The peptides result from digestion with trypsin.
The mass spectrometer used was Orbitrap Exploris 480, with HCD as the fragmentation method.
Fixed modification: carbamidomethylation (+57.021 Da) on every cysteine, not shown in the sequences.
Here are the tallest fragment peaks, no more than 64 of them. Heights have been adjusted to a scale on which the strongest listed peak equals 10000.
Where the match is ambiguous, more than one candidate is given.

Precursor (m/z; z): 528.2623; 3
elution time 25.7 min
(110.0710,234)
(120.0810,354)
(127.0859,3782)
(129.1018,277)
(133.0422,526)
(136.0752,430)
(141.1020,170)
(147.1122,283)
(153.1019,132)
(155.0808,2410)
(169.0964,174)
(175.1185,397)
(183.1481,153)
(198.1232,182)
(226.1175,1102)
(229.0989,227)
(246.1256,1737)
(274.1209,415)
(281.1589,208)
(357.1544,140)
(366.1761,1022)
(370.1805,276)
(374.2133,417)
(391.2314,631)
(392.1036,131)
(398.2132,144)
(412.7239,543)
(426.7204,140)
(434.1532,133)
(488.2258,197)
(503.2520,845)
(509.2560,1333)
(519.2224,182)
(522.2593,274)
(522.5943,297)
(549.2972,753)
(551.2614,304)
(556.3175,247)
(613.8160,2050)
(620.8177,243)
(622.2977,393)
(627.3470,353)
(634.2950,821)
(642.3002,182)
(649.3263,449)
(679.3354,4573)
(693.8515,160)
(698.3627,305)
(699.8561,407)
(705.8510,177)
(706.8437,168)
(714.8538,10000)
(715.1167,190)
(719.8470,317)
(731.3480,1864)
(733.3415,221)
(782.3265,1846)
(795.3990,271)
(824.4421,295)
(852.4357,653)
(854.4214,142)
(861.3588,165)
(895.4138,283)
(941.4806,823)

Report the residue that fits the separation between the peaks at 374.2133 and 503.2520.
Taking the difference yields 129.0387, in agreement with glutamate (E), residue mass 129.0426.

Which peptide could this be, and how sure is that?
#1 GPAMERPLPMEQAR (confidence 0.99)

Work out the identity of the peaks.
y1 = 175.12; y3 = 374.21; y4 = 503.25; y5 = 634.30; y6 = 731.35; y6^2 = 366.18; y8 = 941.48; y9^2 = 549.30; y10^2 = 613.82; y11^2 = 679.34; y12^2 = 714.85; y13^3 = 509.26; b2 = 155.08; b3 = 226.12; b4 = 357.15; b6 = 642.30; b7^2 = 370.18; b8 = 852.44; b8^2 = 426.72; y12-H2O^2 = 705.85; a2 = 127.09; a3 = 198.12; a8 = 824.44; prec-H2O^3 = 522.26; internal PA-CO = 141.10; internal PA = 169.10; internal PM = 229.10; internal AMER = 488.23; prec-H2O^3 M+1 = 522.59
Further peaks fit a co-eluting peptide: CLCACPFK/2 at m/z 528.23, with y1 = 147.11; b2 = 274.12; y3 = 391.23; b3 = 434.15; y4 = 551.26; y5 = 622.30; y6 = 782.33; y7 = 895.41